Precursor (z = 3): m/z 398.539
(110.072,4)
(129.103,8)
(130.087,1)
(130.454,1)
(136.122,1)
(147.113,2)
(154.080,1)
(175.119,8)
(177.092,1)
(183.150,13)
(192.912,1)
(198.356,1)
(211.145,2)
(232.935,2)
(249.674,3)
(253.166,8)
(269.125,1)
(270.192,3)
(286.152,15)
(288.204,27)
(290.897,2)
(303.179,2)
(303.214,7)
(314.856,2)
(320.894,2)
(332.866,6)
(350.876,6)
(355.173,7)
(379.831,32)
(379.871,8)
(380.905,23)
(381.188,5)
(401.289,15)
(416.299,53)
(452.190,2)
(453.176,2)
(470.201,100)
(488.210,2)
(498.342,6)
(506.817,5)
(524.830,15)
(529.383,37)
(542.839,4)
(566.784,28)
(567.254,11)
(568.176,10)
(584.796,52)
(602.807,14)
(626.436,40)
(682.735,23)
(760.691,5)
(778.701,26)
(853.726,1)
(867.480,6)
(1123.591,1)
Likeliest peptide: RES(ph)DPLIRK
Est. probability: 99%
Elemental formula: C47H85N16O18P
Calculated mass: 1192.5965 Da
Intensity explained: 46%
Backbone bonds with an ion: 6 of 8
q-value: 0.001
Precursor neutral mass: 1192.595 Da
Peak assignments:
129.10	y1-18
130.09	y1-17
147.11	y1
183.15	PL-28 internal
211.15	PL internal
269.13	b2-17
270.19	IR internal
286.15	b2
303.21	y2
355.17	b3-98
416.30	y3
470.20	b4-98
529.38	y4
567.25	b5-98
568.18	b4
626.44	y5

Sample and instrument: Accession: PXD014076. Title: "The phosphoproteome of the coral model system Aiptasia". Sample source (organism): Exaiptasia diaphana. Sample conditions: material: whole anemones; extract: TiO2 phosphopeptide enrichment after high pH fractionation. Enzyme: trypsin. Processing: isotope clusters collapsed and converted to charge 1; other peaks left as measured.